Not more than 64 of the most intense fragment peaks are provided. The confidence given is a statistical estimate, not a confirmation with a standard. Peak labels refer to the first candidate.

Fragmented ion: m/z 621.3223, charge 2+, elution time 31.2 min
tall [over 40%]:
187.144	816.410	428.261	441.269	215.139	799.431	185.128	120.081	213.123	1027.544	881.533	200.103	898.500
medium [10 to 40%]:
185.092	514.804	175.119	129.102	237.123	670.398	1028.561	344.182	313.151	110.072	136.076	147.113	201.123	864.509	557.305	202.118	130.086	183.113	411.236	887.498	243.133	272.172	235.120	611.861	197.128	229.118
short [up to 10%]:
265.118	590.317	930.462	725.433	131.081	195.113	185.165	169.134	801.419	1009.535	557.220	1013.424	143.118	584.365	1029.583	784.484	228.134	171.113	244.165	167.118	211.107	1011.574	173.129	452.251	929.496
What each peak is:
mz,ion
129.102,y1-18
130.086,y1-17
147.113,y1
185.092,b2
313.151,b3
590.317,y5
816.410,y7
929.496,y8
Interpretation: (+42.01)-AAQIPESDQIK 90%
Modified residues: acetylation on the N-terminus
Formula: C53H88N14O20
Theoretical neutral mass: 1240.6299 Da
Precursor mass error: +0.1 ppm
Intensity explained: 14%
Bonds covered: 5 of 10
Order not fixed by the main ion series: A1-A2, P5-E6, S7-I10

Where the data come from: Sampled organism(s): Homo sapiens. Experimental condition: extract: 3-10 kDa ultrafiltration fraction. Protease: trypsin. MS instrument: Orbitrap Fusion Lumos | fragmentation: HCD.